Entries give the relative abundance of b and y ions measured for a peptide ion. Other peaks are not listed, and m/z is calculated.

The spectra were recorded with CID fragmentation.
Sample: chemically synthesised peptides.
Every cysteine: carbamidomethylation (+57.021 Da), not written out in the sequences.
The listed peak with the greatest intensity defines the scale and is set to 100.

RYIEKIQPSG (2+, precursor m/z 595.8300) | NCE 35
260.124 47 y3
315.184 1 y6++
320.172 1 b2
345.700 1 b5++
388.183 4 y4
402.242 1 b6++
433.256 5 b3
466.272 4 b7++
501.267 3 y5
514.798 6 b8++
558.314 9 b9++
562.298 14 b4
629.362 4 y6
690.393 10 b5
758.404 1 y7
803.477 24 b6
871.488 1 y8
931.536 100 b7
1028.589 1 b8
1034.552 2 y9
1115.621 1 b9

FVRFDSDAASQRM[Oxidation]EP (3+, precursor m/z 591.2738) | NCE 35
202.126 1 b3++
245.113 1 y2
247.144 1 b2
333.174 1 b5++
338.658 1 y5++
376.690 1 b6++
382.174 6 y6++
392.149 1 y3
403.245 1 b3
417.692 3 y7++
434.203 1 b7++
453.211 1 y8++
469.722 4 b8++
505.241 9 b9++
510.724 1 y9++
548.250 9 y4
548.757 9 b10++
550.314 1 b4
554.240 1 y10++
612.786 3 b11++
665.341 1 b5
676.308 5 y5
685.288 1 y12++
690.836 5 b12++
752.373 1 b6
763.339 11 y13++
763.340 11 y6
764.354 16 b13++
812.873 1 y14++
828.875 100 b14++
834.377 2 y7
867.400 3 b7
905.415 1 y8
938.437 4 b8
1009.474 4 b9
1020.441 1 y9
1096.506 1 b10
1222.500 1 y11
1224.564 1 b11
1380.666 1 b12

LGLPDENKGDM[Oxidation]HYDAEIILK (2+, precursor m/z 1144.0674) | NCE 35
373.281 8 y3
381.250 4 b4
486.365 13 y4
496.277 35 b5
520.256 5 b10++
615.408 11 y5
624.818 10 y10++
625.319 6 b6
662.304 4 b12++
682.332 8 y11++
686.445 52 y6
710.842 10 y12++
739.362 6 b7
801.349 24 b14++
801.472 24 y7
836.867 17 b15++
867.457 24 b8
896.433 25 y15++
901.388 9 b16++
924.479 7 b9
953.946 17 y16++
957.931 60 b17++
964.535 23 y8
1002.473 68 y17++
1014.473 74 b18++
1039.505 100 b10
1059.015 13 y18++
1071.015 55 b19++
1087.525 19 y19++
1101.594 39 y9
1186.541 3 b11
1248.629 21 y10
1323.600 10 b12
1363.656 7 y11
1420.678 42 y12
1486.663 10 b13
1548.773 9 y13
1601.690 33 b14
1662.816 13 y14
1791.858 3 y15
1801.770 10 b16
1914.854 16 b17

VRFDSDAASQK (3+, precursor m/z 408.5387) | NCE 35
138.089 1 y2++
147.113 7 y1
181.605 1 y3++
202.126 3 b3++
217.124 7 y4++
252.642 30 y5++
256.177 4 b2
259.640 2 b4++
275.171 3 y2
303.156 12 b5++
310.156 13 y6++
353.672 4 y7++
360.669 60 b6++
362.203 100 y3
403.245 1 b3
411.185 1 y8++
431.706 46 b8++
433.241 78 y4
475.222 5 b9++
484.720 2 y9++
504.278 24 y5
518.272 10 b4
539.252 8 b10++
562.770 3 y10++
605.304 9 b5
619.305 8 y6
706.337 1 y7
720.331 20 b6
791.368 7 b7
862.405 1 b8
949.437 1 b9
1077.496 1 b10

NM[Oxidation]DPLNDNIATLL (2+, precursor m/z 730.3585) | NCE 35
245.186 37 y2
262.086 4 b2
346.234 20 y3
377.113 14 b3
417.271 37 y4
474.165 12 b4
530.355 17 y5
587.249 54 b5
644.398 29 y6
701.292 51 b6
759.425 18 y7
816.319 32 b7
873.468 31 y8
930.362 27 b8
986.552 15 y9
1043.446 100 b9
1083.604 17 y10
1114.483 81 b10
1198.631 44 y11
1215.531 99 b11
1328.615 4 b12
1345.667 1 y12